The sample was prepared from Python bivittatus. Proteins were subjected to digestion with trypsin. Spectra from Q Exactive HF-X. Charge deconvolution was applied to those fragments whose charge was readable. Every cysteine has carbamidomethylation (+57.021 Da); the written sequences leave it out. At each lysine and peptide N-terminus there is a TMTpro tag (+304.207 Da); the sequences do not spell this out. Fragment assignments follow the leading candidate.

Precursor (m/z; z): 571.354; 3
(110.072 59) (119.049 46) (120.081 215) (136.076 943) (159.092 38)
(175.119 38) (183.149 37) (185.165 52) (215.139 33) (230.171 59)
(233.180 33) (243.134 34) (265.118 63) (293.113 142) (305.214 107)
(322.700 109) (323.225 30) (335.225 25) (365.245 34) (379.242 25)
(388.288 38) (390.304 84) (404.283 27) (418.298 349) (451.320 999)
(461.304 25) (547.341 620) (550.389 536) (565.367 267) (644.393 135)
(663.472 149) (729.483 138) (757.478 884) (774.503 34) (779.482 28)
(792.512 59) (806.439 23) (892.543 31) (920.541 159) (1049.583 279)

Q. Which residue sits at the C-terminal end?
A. It is lysine (K).

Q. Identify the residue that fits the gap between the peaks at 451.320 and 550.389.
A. With a residue mass of 99.068, valine (V) matches the gap of 99.069.

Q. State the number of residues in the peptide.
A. It contains 9 residues.

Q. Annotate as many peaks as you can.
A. 451.32 is y1, 136.08 is Y immonium, 757.48 is b4, 547.34 is b2, 550.39 is y2, 418.30 is b1, 1049.58 is b6, 920.54 is b5, 663.47 is y3, 293.11 is internal-YE, 729.48 is a4, 644.39 is b3, 305.21 is whole tag, 390.30 is a1, 265.12 is internal-YE-CO, 792.51 is y4, 243.13 is internal-EL, 774.50 is y4-H2O, 215.14 is internal-EL-CO, 892.54 is a5

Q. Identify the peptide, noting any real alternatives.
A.
- LEPLYELVK | 0.99

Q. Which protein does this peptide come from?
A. Complement component C7 (C7, A0A9F2WL54), residues 365 to 373.

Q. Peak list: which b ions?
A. b1, b2, b3, b4, b5 and b6.